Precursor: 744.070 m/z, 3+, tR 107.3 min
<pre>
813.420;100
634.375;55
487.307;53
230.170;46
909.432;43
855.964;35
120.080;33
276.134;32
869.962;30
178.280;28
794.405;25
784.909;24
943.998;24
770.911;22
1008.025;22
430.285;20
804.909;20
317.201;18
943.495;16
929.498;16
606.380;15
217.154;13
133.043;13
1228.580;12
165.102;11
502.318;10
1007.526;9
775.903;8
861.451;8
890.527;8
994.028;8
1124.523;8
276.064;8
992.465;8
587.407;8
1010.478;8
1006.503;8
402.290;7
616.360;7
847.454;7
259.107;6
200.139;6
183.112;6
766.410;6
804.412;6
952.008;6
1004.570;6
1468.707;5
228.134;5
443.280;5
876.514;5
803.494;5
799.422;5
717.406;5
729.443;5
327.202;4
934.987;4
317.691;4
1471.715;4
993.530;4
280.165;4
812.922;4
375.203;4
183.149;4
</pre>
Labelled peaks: 120.080 is imm F, 133.043 is imm C(cam), 200.139 is internal QV-CO, 217.154 is y(2), 228.134 is internal QV, 230.170 is intact tag, 276.064 is internal C(cam)D, 276.134 is internal FQ, 317.201 is b(1), 327.202 is y(3)-H2O, 375.203 is internal FQV, 402.290 is a(2), 430.285 is b(2), 487.307 is b(3), 502.318 is internal SK(tmt)G, 606.380 is a(4), 616.360 is b(4)-H2O, 634.375 is b(4), 766.410 is a(5), 775.903 is b(10)-H2O++, 784.909 is b(10)++, 794.405 is b(5), 804.412 is b(11)-H2O++, 804.909 is b(11)-NH3++, 813.420 is b(11)++, 861.451 is b(12)-NH3++, 869.962 is b(12)++, 909.432 is b(6), 934.987 is b(13)-NH3++, 943.495 is b(13)++, 943.998 is b(13)++ isotope, 992.465 is b(7)-H2O, 1007.526 is b(14)++, 1008.025 is b(14)++ isotope, 1010.478 is b(7), 1124.523 is b(8)
Possible peptides:
1. (tmt)-SLGFC(cam)DTNSK(tmt)GIFQVV	99%
Modified residues: a TMT 6/10/11-plex tag on the N-terminus, carbamidomethylation on C5 and a TMT 6/10/11-plex tag on K10; Matched intensity: 75%; Bond coverage: 13 of 15; Observed mass: 2229.188 Da; Cleavage: one end was not made by the enzyme; Order not fixed by the main ion series: S9-K10

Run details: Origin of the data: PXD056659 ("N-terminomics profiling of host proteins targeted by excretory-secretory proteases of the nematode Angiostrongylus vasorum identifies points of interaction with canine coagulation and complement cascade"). Species listed for the study: Canis lupus familiaris and Angiostrongylus vasorum. The enzyme used for digestion was trypsin. The spectra come from Orbitrap Fusion Lumos, and fragmentation was by HCD.